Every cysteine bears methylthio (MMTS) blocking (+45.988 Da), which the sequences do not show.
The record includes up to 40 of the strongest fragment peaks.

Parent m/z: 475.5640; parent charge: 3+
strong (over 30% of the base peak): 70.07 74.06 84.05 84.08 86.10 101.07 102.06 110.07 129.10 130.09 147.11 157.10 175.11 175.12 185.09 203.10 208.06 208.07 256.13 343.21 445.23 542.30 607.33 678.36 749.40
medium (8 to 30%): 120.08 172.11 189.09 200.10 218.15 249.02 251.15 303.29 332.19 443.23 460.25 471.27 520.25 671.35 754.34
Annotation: 175.12: y1 +R; 343.21: y3 +PA; 172.11: y3^2+; 471.27: y4 +Q; 542.30: y5 +A; 671.35: y6 +E; 251.15: b2 +HL; 754.34: b7; 520.25: b5-H2O; 70.07: imm(P); 74.06: imm(T); 84.05: imm(E-H2O); 86.10: imm(L/I); 101.07: imm(Q); 102.06: imm(E); 110.07: imm(H)
Sequences that fit:
1) HLEGTSEEAQPAR | near certain, 99%
Modifications: none; Chemical formula: C58H93N19O23; Intensity explained: 40%; Bonds covered: 6 of 12; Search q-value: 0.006; Source protein: E3 ubiquitin-protein ligase Topors (Topors, Q80Z37); Taxon: Mus musculus; Precursor neutral mass: 1423.670 Da
Another precursor seems to contribute: TTAAFQQGK [z=2] - 147.11: y1; 203.10: b2; 332.19: y3; 460.25: y4; 678.36: y6; 749.40: y7

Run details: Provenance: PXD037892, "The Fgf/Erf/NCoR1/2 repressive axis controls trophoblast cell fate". Biological source: Mus musculus. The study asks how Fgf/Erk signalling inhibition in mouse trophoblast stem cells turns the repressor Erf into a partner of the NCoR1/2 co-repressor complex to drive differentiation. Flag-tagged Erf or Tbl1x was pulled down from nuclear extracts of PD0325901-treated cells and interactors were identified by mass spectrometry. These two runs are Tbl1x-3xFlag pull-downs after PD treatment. Sample details: strain: TSGFP trophoblast stem cell line; material: trophoblast stem cells; genotype: Tbl1x-3xFlag overexpression; treatment: PD0325901; dose: 3 µM; extract: anti-FLAG co-immunoprecipitation of nuclear extract, on-bead digest; method: Q Exactive HF. Protein digestion was performed with trypsin. Peptides were fragmented with HCD.